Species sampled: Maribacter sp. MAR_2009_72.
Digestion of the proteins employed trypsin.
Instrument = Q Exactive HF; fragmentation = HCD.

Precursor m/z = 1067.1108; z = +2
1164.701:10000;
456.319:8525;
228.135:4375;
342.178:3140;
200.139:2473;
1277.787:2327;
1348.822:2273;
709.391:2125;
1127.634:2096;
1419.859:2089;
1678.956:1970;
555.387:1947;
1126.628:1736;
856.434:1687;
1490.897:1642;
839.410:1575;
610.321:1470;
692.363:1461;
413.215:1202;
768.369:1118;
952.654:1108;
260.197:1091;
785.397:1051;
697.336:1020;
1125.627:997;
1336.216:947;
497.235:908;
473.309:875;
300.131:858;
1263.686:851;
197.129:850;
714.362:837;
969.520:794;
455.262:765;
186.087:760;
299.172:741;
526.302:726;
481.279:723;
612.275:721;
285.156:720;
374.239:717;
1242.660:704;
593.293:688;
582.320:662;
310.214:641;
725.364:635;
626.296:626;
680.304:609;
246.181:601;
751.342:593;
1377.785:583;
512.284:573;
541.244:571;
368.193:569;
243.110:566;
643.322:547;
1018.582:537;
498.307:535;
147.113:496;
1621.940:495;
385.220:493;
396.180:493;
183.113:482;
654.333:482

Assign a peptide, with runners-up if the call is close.
NINIGMAAALPDGNLIVPVIK
Chance of being right: 0.99
Alternatives: none close

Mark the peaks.
y1+ 147.11
internal-VP 197.13
a2+ 200.14
b2+ 228.14
y2+ 260.20
internal-NIG 285.16
internal-IVP 310.21
b3+ 342.18
b4+ 455.26
y4+ 456.32
internal-PDGNL 497.24
b5+ 512.28
y5+ 555.39
internal-PDGNLI 610.32
b6-NH3+ 626.30
b6+ 643.32
b7-NH3+ 697.34
b7+ 714.36
b8-NH3+ 768.37
b8+ 785.40
b9-NH3+ 839.41
b9+ 856.43
b10+ 969.52
y11+ 1164.70
y12+ 1277.79
y13+ 1348.82
y14+ 1419.86
y15+ 1490.90
y16+ 1621.94
y17+ 1678.96